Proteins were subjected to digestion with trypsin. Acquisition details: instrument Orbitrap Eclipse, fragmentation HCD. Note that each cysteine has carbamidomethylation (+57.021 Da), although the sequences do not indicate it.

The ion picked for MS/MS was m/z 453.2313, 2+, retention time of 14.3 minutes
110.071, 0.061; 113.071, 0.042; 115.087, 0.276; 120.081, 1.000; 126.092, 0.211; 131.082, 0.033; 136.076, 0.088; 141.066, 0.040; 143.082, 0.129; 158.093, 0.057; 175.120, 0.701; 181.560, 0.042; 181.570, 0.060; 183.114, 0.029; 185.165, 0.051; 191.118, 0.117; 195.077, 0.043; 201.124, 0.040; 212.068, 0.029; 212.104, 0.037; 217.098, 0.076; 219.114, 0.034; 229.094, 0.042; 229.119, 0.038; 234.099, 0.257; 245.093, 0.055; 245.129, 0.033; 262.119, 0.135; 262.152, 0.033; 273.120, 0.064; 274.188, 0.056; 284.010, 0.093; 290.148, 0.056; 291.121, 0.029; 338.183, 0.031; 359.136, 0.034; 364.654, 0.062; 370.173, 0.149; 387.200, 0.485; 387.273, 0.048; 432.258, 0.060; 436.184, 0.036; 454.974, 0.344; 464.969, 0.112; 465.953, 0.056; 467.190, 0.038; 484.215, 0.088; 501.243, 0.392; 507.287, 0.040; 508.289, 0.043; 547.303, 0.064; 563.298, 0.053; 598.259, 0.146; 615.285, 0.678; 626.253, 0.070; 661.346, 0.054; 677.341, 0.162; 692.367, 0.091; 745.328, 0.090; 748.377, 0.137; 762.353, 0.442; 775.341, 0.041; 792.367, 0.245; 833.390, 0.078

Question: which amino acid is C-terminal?
R, that is, arginine.

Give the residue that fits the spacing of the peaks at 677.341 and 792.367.
The distance between the peaks is 115.026, which fits the residue mass of aspartate (D), 115.027.

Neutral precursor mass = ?
Applying (m/z − 1.00728) × 2 yields 904.448 Da.

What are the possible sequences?
IDNMK[+42.0106]SR - 0.99

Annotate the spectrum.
[(175.120, "y1"), (262.152, "y2"), (432.258, "y3"), (563.298, "y4"), (677.341, "y5"), (792.367, "y6"), (229.119, "b2"), (158.093, "y1-NH3"), (775.341, "y6-NH3"), (201.124, "a2"), (126.092, "immonium K(ac)-NH3")]
Probably co-isolated: AAFNNPDR (2+, m/z 452.72): b2 143.082, b3 290.148, y3 387.200, y4 501.243, y5 615.285, y6 762.353, y7 833.390